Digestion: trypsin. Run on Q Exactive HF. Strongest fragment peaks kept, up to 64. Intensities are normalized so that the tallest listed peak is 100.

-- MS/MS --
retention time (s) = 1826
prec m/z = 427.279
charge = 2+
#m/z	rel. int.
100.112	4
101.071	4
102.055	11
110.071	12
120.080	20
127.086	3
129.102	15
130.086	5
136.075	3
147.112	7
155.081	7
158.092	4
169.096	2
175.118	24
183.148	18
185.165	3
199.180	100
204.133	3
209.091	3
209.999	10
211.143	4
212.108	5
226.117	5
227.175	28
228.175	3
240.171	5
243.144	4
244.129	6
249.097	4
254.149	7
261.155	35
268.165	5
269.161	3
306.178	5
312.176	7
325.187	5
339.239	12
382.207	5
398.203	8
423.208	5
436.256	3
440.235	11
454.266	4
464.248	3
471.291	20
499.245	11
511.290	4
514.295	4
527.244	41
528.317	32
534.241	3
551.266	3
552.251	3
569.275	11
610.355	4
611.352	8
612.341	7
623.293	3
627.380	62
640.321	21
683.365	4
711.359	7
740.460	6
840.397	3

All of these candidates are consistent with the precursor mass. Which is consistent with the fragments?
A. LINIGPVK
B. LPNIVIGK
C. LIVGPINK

Result: C, LIVGPINK. For the b and y ions, the match counts are 4 for A, 5 for B and 7 for C.

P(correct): 99%
Fragment matches: a2 at 199.180 | y6 at 627.380 | y2 at 261.155 | y5 at 528.317 | b2 at 227.175 | y4 at 471.291 | int. PI-CO at 183.148 | y1-H2O at 129.102 | int. VGP at 254.149 | int. GP at 155.081 | y1 at 147.112 | y2-NH3 at 244.129 | y7 at 740.460 | int. GPI at 268.165 | int. PIN at 325.187 | int. GPIN at 382.207 | y1-NH3 at 130.086 | y5-NH3 at 511.290 | y6-NH3 at 610.355 | int. PI at 211.143 | y4-NH3 at 454.266 | y2-H2O at 243.144 | int. GP-CO at 127.086